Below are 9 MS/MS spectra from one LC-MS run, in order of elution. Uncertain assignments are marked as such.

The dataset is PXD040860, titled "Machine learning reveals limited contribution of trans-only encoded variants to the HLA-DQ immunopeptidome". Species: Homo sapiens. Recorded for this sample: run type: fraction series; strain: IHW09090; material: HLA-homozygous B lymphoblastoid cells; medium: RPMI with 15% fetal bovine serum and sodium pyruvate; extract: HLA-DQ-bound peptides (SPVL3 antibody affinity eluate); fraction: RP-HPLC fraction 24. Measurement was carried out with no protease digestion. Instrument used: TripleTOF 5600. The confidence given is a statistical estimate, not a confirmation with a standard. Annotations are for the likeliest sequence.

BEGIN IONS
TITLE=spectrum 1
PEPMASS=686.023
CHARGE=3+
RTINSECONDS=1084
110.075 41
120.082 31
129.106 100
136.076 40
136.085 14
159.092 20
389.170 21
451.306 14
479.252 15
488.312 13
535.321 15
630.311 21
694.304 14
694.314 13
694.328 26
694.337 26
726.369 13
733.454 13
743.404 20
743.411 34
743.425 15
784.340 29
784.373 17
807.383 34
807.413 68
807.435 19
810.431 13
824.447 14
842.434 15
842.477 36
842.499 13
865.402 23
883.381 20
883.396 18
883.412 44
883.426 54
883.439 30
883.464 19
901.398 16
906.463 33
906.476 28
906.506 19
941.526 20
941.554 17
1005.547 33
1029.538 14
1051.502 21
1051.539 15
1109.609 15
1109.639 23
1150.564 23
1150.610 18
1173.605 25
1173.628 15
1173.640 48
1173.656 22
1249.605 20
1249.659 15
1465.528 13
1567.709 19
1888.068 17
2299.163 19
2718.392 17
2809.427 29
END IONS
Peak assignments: y6 694.31, y7-CH4SO 743.40, b8 784.34, y7 807.41, y8-CH4SO 842.48, b9-H2O 865.40, b9 883.41, y8 906.48, y9 1005.55, b11 1051.50, b12 1150.56, y11 1173.63, b13 1249.66
Best candidate: APKGDEEGVPAVVIDM(+15.99)SGLR
Probability correct: 90%

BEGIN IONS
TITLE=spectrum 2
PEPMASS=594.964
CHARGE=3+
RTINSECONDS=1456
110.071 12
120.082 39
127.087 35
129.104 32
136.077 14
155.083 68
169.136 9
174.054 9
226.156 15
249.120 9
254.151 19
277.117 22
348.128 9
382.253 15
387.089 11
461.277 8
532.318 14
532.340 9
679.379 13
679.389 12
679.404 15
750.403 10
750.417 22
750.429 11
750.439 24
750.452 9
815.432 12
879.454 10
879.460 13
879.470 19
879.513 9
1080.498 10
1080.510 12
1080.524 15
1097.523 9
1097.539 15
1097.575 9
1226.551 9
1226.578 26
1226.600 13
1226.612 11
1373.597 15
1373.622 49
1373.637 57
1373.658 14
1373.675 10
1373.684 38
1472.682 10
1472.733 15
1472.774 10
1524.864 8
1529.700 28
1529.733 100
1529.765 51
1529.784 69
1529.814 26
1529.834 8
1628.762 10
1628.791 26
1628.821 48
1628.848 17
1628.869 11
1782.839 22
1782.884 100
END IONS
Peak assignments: a2 127.09, immonium Y 136.08, b2 155.08, a3 226.16, b3 254.15, b7-H2O 679.39, y12 1373.62, y13 1529.73, y14 1628.79, precursor 1782.88
Best candidate: GPVRSSLGYKKAEDEM(+15.99)
Probability correct: 60%

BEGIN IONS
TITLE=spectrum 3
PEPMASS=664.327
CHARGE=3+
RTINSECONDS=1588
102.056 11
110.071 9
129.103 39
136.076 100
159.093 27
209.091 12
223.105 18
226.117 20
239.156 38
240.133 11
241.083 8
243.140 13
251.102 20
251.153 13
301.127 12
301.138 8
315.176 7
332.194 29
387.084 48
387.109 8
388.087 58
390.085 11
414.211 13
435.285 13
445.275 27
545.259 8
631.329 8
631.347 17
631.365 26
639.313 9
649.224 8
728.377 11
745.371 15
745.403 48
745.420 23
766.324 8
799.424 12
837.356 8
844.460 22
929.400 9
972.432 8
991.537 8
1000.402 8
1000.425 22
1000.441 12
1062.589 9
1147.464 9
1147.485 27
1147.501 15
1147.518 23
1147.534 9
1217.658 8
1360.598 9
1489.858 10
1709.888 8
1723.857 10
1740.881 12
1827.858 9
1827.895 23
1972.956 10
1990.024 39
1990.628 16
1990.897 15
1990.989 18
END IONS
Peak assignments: immonium E 102.06, immonium Y 136.08, immonium W 159.09, a2 223.11, b2 251.10, y3 332.19, NWI internal 414.21, y4 445.28, y5 631.37, y6-NH3 728.38, y6 745.40, b6 766.32, y7 844.46, b7 929.40, a8 972.43, y8 991.54, b8 1000.43, y9 1062.59, b9 1147.50, b11 1360.60, y14-NH3 1723.86, y14 1740.88, y15 1827.90
Best candidate: YSEEEKYAFVNWINKA
Probability correct: 99%

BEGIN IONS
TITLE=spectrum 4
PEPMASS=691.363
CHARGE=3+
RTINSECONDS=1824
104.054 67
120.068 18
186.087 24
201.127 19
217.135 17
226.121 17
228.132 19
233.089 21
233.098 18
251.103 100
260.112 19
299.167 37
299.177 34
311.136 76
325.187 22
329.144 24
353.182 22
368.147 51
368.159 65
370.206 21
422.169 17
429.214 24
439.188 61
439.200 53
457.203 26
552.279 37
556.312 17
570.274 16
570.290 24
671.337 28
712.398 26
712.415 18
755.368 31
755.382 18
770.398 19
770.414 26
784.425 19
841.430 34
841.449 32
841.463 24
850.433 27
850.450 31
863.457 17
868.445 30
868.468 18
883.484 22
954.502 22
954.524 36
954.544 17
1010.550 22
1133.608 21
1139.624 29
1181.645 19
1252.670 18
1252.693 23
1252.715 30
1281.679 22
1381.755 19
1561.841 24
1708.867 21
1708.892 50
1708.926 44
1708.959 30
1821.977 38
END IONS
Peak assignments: immonium M 104.05, QG internal 186.09, NI internal 228.13, y2-H2O 233.10, y2 251.10, b3-H2O 311.14, b3 329.14, b4-H2O 368.16, QGAL internal 370.21, b5-H2O 439.19, b5 457.20, b6-H2O 552.28, b6 570.29, b8 755.37, b9-H2O 850.45, y17-H2O(2+) 863.46, b9 868.45, y10 1133.61, b13 1281.68, b16-H2O 1561.84, b17 1708.89, b18 1821.98
Best candidate: EAQGALANIAVDKANLEIMT
Probability correct: 90%

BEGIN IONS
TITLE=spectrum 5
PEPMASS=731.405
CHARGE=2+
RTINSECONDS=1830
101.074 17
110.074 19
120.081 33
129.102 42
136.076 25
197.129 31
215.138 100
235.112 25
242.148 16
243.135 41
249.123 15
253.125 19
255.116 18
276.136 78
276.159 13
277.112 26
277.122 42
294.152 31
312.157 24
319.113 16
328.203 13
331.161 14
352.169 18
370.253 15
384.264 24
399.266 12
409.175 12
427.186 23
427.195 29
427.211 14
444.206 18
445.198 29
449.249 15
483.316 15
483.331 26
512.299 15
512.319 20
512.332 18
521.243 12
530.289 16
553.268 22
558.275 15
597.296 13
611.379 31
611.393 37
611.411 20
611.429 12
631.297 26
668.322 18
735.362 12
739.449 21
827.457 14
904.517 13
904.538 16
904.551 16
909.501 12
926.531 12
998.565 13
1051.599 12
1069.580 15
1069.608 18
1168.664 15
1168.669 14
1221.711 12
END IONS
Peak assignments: immonium F 120.08, a2 215.14, b2 243.14, y2-H2O 276.14, y2-NH3 277.12, b3-H2O 312.16, AKIA internal 384.26, b4-H2O 427.19, b4 445.20, b5 558.28, b6-H2O 597.30, b7-H2O 668.32, y9 904.52, b9-H2O 909.50, b10 998.57, b11-H2O 1051.60, b11 1069.58, b12 1168.66
Best candidate: EISDIGAKIAAVQF
Probability correct: 90%

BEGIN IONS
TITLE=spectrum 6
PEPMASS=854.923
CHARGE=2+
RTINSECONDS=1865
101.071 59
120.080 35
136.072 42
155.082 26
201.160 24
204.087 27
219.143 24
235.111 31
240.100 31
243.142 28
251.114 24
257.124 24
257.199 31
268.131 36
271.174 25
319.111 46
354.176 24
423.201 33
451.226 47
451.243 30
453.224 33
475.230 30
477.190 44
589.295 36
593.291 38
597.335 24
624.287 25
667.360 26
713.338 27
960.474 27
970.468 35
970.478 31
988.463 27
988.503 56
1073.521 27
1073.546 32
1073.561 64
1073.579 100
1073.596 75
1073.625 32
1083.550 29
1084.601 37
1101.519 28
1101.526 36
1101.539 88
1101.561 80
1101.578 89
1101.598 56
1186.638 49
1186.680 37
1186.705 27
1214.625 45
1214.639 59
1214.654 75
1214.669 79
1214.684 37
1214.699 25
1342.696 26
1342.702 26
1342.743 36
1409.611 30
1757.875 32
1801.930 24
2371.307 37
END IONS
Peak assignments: immonium Q 101.07, immonium F 120.08, b2 155.08, b8(2+) 451.23, b6 667.36, b9-H2O 970.48, b9 988.50, a10 1073.58, b10-H2O 1083.55, b10 1101.56, b11 1214.65, b12 1342.70
Best candidate: GPQLRDFSSIIQTCSG
Probability correct: 90%

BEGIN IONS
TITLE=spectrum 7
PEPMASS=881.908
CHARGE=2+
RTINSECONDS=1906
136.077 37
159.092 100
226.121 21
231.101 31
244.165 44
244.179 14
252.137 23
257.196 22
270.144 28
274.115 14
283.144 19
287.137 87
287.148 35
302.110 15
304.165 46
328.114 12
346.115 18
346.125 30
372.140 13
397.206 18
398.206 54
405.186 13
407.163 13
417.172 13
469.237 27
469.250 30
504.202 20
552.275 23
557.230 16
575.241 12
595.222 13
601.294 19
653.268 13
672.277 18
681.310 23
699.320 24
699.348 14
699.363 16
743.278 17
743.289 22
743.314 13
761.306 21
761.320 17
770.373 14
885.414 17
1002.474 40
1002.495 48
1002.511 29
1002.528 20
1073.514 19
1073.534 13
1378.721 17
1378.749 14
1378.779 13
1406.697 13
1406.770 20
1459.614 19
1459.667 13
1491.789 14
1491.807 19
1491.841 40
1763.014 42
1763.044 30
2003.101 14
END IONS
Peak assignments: immonium W 159.09, b2 231.10, APT-H2O internal 252.14, APT internal 270.14, y2 304.17, b3-H2O 328.11, b3 346.13, PTAQ internal 398.21, b7-H2O 743.29, b7 761.31, y9 1002.50, y10 1073.53, b14 1459.61
Best candidate: TEDWSAAPTAQATEWV
Probability correct: 90%

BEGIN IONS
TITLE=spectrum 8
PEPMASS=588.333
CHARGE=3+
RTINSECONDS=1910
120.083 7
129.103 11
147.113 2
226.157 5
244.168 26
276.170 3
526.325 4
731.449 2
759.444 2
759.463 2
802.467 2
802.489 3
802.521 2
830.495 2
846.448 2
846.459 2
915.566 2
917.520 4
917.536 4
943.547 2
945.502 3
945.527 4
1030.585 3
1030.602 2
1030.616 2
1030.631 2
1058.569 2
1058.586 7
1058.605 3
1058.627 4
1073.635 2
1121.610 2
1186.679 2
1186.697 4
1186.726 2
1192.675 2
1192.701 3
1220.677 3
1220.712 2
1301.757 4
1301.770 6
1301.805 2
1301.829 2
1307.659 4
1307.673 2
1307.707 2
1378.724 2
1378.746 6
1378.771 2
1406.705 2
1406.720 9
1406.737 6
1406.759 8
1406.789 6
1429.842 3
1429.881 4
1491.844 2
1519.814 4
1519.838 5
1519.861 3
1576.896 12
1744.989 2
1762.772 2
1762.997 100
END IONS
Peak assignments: immonium F 120.08, y1-H2O 129.10, y1 147.11, y2-H2O 226.16, y2 244.17, y11 1186.73, y12 1301.76, b12 1307.67, a13 1378.75, b13 1406.74, y13 1429.84, b14 1519.84, y14 1576.90
Best candidate: ADFKDALARVYGVIPK
Probability correct: 99%

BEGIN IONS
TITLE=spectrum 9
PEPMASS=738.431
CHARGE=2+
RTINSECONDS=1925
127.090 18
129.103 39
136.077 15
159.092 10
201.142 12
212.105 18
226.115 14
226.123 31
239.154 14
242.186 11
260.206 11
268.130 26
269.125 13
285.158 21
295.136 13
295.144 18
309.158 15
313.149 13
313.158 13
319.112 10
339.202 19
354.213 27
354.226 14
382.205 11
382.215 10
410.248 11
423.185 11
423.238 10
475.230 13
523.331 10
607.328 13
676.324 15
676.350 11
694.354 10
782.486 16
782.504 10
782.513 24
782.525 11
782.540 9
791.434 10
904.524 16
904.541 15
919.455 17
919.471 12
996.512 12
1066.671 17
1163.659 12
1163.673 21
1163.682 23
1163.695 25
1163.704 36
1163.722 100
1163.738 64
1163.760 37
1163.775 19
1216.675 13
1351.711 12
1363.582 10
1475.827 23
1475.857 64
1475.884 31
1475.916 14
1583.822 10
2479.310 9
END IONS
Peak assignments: b3 212.11, y2-H2O 242.19, a4 285.16, b4-H2O 295.14, b4 313.15, b9-H2O 676.35, b9 694.35, y7 782.51, b11 919.47, y11 1066.67, y12 1163.72, b14 1216.68, precursor 1475.86
Best candidate: GPGTPGGGLPQLALKL
Probability correct: 90%